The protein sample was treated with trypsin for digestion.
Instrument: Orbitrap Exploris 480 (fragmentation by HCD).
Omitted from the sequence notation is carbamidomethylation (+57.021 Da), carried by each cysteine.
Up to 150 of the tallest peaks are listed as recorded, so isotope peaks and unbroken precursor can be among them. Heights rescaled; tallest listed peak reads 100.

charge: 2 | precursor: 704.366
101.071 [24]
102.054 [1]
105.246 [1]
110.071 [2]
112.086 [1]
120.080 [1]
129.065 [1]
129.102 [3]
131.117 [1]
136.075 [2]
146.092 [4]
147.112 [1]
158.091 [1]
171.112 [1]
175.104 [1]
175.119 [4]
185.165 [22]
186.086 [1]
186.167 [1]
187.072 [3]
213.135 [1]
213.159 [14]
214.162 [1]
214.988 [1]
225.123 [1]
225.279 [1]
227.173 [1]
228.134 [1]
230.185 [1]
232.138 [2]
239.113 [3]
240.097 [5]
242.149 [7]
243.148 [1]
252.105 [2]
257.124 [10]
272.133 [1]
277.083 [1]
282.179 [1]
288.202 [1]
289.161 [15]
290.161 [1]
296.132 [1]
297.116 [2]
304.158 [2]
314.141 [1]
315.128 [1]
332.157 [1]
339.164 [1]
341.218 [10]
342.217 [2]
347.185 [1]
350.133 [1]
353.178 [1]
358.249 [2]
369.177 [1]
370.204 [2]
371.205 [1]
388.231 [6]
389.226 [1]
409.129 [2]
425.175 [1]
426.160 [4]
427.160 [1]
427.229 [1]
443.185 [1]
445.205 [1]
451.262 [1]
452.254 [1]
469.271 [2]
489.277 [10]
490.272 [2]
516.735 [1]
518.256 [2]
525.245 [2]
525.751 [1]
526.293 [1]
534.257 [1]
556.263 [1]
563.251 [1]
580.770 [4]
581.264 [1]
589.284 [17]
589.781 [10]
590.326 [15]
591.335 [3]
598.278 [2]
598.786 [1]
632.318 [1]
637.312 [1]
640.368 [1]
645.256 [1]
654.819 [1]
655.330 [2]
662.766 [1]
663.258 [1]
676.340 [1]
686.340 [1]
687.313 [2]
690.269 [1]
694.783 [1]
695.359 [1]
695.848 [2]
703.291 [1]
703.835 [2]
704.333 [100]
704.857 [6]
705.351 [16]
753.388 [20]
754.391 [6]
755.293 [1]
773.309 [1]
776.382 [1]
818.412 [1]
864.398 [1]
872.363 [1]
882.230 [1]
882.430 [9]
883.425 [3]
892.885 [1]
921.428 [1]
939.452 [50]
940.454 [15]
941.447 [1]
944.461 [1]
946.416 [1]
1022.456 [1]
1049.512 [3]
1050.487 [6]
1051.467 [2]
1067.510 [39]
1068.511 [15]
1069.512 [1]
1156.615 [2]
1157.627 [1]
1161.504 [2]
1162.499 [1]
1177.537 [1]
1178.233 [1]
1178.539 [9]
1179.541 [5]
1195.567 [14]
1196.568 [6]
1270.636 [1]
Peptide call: VLQQGEYTTVGGR
Probability: 99%
Not ruled out: none
Modifications: none; Chemical formula: C60H98N18O21; Share of listed intensity explained: 63%; Backbone bonds with an ion: 11 of 12; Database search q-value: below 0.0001
Ions assigned: 175.119 is y1 +R, 232.138 is y2 +G, 289.161 is y3 +G, 388.231 is y4 +V, 489.277 is y5 +T, 590.326 is y6 +T, 753.388 is y7 +Y, 882.430 is y8 +E, 939.452 is y9 +G, 1067.510 is y10 +Q, 534.257 is y10 2+, 1195.567 is y11 +Q, 213.159 is b2 +VL, 341.218 is b3 +Q, 469.271 is b4 +Q, 526.293 is b5 +G, 655.330 is b6 +E, 818.412 is b7 +Y, 158.091 is y1-NH3, 272.133 is y3-NH3, 921.428 is y9-H2O, 1049.512 is y10-H2O, 1050.487 is y10-NH3, 525.245 is y10-H2O 2+, 1178.539 is y11-NH3, 589.284 is y11-H2O 2+, 451.262 is b4-H2O, 452.254 is b4-NH3, 185.165 is a2, 695.359 is precursor-H2O 2+, 695.848 is precursor-NH3 2+, 186.086 is int. QG, 187.072 is int. GE, 242.149 is int. LQ, 257.124 is int. QQ, 315.128 is int. QGE, 350.133 is int. GEY, 427.229 is int. LQQG, 443.185 is int. QQGE, 101.071 is Q immonium, 102.054 is E immonium, 112.086 is R-NH3 immonium, 136.075 is Y immonium, 186.167 is a2 iso1, 214.162 is b2 iso1, 290.161 is y3 iso1, 525.751 is y10-H2O 2+ iso1, 589.781 is y11-H2O 2+ iso1, 754.391 is y7 iso1, 940.454 is y9 iso1, 1068.511 is y10 iso1, 1069.512 is y10 iso2, 1179.541 is y11-NH3 iso1, 1196.568 is y11 iso1